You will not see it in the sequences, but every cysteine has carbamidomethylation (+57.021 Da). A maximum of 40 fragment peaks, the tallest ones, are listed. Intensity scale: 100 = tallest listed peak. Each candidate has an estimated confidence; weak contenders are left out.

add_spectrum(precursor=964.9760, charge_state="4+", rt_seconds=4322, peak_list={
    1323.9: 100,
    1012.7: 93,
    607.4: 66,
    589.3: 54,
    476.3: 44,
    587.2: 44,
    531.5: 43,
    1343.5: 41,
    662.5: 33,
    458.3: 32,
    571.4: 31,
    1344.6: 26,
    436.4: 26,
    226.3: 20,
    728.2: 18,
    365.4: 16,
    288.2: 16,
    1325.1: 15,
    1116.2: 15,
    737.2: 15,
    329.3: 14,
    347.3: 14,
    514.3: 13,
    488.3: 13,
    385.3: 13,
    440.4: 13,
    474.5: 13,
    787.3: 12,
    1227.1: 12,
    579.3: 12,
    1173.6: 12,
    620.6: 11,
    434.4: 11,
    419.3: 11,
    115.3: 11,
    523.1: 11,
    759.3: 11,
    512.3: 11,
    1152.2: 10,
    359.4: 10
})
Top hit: VQHAPPEMGPQPSAEASWQFFM[Oxidation]SDKPLNLSVSLSK
Assignment confidence: 0.75
Competing matches: VQHAPPEM[Oxidation]GPQPSAEASWQFFMSDKPLNLSVSLSK, 0.10
The peaks do not settle the modification site.
Protein: S-arrestin (Sag, P20443) | Taxon: Mus musculus | Measured neutral mass: 3855.875 Da
Peak annotations under the best match:
- 329.3: y3-H2O
- 347.3: y3
- 365.4: b3
- 419.3: b4-NH3
- 434.4: y4
- 436.4: b4
- 474.5: b9 2+
- 523.1: b10 2+
- 587.2: b11 2+
- 620.6: y6
- 759.3: b7
- 1343.5: y24 2+

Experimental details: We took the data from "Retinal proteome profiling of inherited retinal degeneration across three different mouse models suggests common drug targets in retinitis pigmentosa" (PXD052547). The biological material was derived from Mus musculus. The sample: material: retina; genotype: RhoP23H/WT heterozygous; health: retinitis pigmentosa model (autosomal dominant). The proteins were cleaved with trypsin. The peptide ions were fragmented by HCD; the mass spectrometer was Orbitrap Fusion Lumos. Fragment tolerance: 0.5 m/z.